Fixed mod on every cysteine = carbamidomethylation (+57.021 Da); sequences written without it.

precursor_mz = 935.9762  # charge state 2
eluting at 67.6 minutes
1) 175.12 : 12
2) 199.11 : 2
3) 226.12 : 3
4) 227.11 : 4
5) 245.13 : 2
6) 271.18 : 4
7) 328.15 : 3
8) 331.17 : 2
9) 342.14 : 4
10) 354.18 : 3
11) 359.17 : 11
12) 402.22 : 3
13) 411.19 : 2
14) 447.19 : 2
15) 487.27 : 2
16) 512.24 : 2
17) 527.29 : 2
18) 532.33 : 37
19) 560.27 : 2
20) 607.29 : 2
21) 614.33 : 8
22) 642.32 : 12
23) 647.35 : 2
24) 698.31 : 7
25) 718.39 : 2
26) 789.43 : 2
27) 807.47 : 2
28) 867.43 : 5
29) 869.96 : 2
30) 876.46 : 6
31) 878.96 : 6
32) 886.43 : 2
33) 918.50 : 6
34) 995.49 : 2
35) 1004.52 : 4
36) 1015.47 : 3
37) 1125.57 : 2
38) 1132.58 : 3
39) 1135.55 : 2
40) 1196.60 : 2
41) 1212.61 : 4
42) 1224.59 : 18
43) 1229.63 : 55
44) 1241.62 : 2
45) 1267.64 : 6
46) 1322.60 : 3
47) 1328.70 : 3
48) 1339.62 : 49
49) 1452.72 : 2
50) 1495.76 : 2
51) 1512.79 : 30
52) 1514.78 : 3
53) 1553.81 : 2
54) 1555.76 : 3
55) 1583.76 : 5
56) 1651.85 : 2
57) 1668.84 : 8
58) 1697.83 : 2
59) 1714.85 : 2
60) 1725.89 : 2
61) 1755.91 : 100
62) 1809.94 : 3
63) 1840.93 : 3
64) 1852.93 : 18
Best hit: DSRPSVPQQSAADIMLR
Estimated confidence: 99%
Molecular formula: C77H131N25O27S; Calculated mass: 1869.9367 Da; Mass error: +0.6 ppm; Explained intensity: 79%; Cleavages seen: 13 of 16; Protein: Dynein intermediate chain 3, ciliary (g.16401, A0A1B6H019); Order taken from the database: S2-R3, P4-S5, I14-M15
Fragment annotation:
y1: 175.12
internal-PQ: 226.12
internal-IM: 245.13
y2-NH3: 271.18
a3: 331.17
b3-NH3: 342.14
internal-PQQ: 354.18
b3: 359.17
y3-NH3: 402.22
y4: 532.33
a6: 614.33
b6: 642.32
y5: 647.35
y6: 718.39
y7: 789.43
b8: 867.43
y16-NH3++: 869.96
y8: 876.46
b9: 995.49
y9: 1004.52
y10: 1132.58
b11-H2O: 1135.55
a12: 1196.60
y11-NH3: 1212.61
b12: 1224.59
y11: 1229.63
b13-NH3: 1322.60
y12: 1328.70
b13: 1339.62
y14-NH3: 1495.76
y14: 1512.79
a15: 1555.76
b15: 1583.76
y15-NH3: 1651.85
y16: 1755.91

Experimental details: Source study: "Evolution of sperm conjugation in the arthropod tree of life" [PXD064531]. Conditions of this sample: organism: Cuerna striata; material: spermatostyles (pooled from several males); extract: SDS-PAGE gel slice, in-gel tryptic digest; fraction: gel slice 3. The digest was prepared with trypsin. Spectra were acquired on Orbitrap Fusion Lumos.